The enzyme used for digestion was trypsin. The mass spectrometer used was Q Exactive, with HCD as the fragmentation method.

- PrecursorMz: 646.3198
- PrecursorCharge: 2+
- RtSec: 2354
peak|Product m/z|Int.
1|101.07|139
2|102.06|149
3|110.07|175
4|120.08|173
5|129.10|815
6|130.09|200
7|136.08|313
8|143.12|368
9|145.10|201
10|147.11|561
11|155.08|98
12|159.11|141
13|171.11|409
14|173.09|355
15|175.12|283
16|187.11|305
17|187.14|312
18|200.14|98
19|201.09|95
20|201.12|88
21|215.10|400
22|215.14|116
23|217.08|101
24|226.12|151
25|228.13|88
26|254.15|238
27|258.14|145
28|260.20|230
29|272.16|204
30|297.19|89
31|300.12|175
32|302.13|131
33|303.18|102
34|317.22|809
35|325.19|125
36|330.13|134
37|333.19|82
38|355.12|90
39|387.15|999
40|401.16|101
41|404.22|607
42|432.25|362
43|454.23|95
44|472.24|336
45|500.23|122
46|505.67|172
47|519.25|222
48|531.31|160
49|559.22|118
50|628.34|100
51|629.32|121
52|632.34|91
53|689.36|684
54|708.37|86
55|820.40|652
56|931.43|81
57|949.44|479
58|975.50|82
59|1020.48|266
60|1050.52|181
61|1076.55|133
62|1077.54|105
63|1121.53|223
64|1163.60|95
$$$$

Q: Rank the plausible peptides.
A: VATAEMGLDAGTR
Match confidence: confident

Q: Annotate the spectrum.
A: 102.06 [imm(E)], 143.12 [a2], 171.11 [b2], 175.12 [y1], 254.15 [b3-H2O], 272.16 [b3], 302.13 [internal TAE], 325.19 [b4-H2O], 333.19 [y3], 404.22 [y4], 454.23 [b5-H2O], 472.24 [b5], 519.25 [y5], 632.34 [y6], 689.36 [y7], 820.40 [y8], 931.43 [y9-H2O], 949.44 [y9], 1020.48 [y10], 1121.53 [y11]